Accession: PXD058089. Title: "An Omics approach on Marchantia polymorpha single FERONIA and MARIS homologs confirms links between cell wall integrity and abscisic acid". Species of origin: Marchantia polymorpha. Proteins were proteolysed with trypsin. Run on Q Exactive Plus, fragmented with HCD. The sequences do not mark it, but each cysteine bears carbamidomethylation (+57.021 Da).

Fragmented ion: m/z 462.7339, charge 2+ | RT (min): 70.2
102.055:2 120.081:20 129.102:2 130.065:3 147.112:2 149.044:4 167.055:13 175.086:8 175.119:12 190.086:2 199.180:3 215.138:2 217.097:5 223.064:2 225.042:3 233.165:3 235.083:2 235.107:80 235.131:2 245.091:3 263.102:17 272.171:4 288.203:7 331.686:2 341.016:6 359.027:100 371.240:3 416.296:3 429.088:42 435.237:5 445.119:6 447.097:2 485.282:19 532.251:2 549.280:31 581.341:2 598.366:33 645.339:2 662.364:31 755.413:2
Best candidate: DFLNM(ox)IR (0.99)
Modifications: oxidation on M5
Chemical formula: C40H65N11O12S
Mass error: -0.3 ppm
Share of listed intensity explained: 55%
Backbone bonds with an ion: 5 of 6
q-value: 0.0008
Protein match: PX domain-containing protein (AXG93_115s1410, A0A176W754)
Position in protein: 533-539
Residues the ladder does not order: D1-F2
Labelled peaks: 120.081: imm F, 175.119: y1, 235.107: a2, 245.091: b2-H2O, 263.102: b2, 288.203: y2, 331.686: y5^2+, 371.240: y3-CH4SO, 435.237: y3, 485.282: y4-CH4SO, 532.251: y4-NH3, 549.280: y4, 598.366: y5-CH4SO, 645.339: y5-NH3, 662.364: y5